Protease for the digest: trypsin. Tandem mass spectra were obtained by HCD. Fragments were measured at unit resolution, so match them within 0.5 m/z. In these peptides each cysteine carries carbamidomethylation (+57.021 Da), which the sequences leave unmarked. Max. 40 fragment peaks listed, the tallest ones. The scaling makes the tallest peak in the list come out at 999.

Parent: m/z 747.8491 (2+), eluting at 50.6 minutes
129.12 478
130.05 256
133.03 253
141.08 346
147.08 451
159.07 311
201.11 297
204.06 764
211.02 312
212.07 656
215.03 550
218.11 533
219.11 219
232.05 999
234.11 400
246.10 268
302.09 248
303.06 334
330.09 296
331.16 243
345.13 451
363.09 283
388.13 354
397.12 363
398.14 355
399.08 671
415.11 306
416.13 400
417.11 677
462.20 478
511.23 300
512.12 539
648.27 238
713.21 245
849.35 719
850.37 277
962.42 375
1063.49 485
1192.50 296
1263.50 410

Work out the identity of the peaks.
y1 147.08
y2 234.11
y3 363.09
y4 462.20
y5 648.27
y7 849.35
y8 962.42
y9 1063.49
y10 1192.50
y11 1263.50
b2 232.05
b3 303.06
y1-18 129.12
a2 204.06
Imm-W 159.07
y7 iso1 850.37

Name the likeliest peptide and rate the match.
ACAETISNWVESK - confident

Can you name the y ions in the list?
y1, y2, y3, y4, y5, y7, y8, y9, y10 and y11.